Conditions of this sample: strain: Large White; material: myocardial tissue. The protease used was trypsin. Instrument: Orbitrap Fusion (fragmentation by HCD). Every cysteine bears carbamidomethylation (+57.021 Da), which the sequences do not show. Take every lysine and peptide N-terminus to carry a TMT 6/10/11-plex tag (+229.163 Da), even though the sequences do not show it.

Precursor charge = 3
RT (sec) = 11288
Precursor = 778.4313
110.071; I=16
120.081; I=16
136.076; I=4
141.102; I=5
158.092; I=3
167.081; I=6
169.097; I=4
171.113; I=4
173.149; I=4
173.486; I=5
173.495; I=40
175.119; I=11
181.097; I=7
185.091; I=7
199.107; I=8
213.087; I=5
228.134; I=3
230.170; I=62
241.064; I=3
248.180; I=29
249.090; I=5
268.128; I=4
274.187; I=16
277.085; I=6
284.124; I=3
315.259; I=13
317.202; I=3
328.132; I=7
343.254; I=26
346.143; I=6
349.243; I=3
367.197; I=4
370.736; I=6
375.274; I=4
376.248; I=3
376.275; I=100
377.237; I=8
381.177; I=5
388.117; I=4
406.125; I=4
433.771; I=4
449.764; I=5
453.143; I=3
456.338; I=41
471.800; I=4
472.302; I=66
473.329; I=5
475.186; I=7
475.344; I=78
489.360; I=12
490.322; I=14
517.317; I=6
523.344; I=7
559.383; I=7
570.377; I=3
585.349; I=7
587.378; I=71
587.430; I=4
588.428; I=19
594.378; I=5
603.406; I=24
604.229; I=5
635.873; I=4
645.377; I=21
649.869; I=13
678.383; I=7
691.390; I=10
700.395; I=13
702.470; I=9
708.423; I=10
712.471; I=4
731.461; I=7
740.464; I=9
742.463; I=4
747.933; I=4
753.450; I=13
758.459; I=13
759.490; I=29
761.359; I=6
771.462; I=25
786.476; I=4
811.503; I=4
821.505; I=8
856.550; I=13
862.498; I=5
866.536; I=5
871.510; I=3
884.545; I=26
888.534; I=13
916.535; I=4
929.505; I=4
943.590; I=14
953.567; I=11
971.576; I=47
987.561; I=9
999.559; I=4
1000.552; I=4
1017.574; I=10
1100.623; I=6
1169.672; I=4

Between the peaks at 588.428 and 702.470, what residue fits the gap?
It works out to 114.042, which fits asparagine (N) (residue mass 114.043).

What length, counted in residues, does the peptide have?
17 amino acid residues.

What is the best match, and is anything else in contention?
  ILMPSLSPTM[+15.9949]EEGNIVK (0.99)

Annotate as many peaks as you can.
376.275: y(1) +K, 475.344: y(2) +V, 588.428: y(3) +I, 702.470: y(4) +N, 759.490: y(5) +G, 888.534: y(6) +E, 1017.574: y(7) +E, 343.254: b(1) +I, 456.338: b(2) +L, 587.378: b(3) +M, 771.462: b(5) +PS, 884.545: b(6) +L, 971.576: b(7) +S, 1169.672: b(9) +PT, 742.463: y(5)-NH3, 871.510: y(6)-NH3, 999.559: y(7)-H2O, 1000.552: y(7)-NH3, 753.450: b(5)-H2O, 866.536: b(6)-H2O, 953.567: b(7)-H2O, 315.259: a(1), 559.383: a(3), 856.550: a(6), 167.081: int(PS-H2O), 171.113: int(PT-CO), 181.097: int(PT-H2O), 185.091: int(PS), 199.107: int(PT), 228.134: int(NI), 249.090: int(TM[+15.9949]), 277.085: int(M[+15.9949]E), 328.132: int(PTM[+15.9949]-H2O), 346.143: int(PTM[+15.9949]), 388.117: int(M[+15.9949]EE-H2O), 406.125: int(M[+15.9949]EE), 475.186: int(PTM[+15.9949]E), 604.229: int(PTM[+15.9949]EE), 230.170: tag ion
Probable co-eluting peptide: LKGADPEETILNAFK [z=3] - 523.344: y(2), 594.378: y(3), 708.423: y(4), 821.505: y(5), 943.590: b(5)